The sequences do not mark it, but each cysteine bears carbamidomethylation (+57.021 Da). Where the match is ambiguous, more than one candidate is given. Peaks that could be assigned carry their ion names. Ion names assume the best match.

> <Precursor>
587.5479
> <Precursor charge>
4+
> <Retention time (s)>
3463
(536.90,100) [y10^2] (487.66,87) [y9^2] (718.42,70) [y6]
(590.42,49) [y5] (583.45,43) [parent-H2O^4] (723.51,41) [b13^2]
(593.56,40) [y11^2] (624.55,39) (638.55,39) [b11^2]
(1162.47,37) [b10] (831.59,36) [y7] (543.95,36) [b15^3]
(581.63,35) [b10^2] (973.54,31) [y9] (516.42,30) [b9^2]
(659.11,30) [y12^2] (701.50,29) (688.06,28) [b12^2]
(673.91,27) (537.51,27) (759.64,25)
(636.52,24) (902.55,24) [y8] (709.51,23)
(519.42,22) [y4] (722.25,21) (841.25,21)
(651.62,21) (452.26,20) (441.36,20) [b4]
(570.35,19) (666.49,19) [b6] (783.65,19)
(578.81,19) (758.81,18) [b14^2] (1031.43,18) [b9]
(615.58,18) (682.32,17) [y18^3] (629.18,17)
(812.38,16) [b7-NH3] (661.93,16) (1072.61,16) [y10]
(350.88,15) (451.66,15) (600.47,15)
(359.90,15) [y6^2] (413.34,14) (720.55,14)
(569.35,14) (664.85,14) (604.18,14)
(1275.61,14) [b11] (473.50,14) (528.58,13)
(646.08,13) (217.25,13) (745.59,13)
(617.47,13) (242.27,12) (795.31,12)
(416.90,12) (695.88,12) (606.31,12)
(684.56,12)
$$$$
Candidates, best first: {"STDHPKYSDMIVAAIQAEKSR": "99%"}
Precursor error: -0.6 ppm
Share of listed intensity explained: 59%
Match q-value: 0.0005
Source protein: Histone H1.0 (H1-0, A0A6J0T411)
Position in protein: 22-42
Taxon: Pogona vitticeps
Neutral mass: 2346.162 Da

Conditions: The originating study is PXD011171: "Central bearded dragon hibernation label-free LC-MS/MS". This one is from Pogona vitticeps. The study profiles transcriptome and proteome changes across the hibernation season in a reptile, the central bearded dragon. Brain, heart and skeletal muscle were taken from three male animals per time point; proteomics compared late hibernation with 2 months post-arousal using label-free quantification. Digestion: trypsin. MS used: Orbitrap Fusion Lumos. MS2 resolution: low (0.5 m/z tolerance).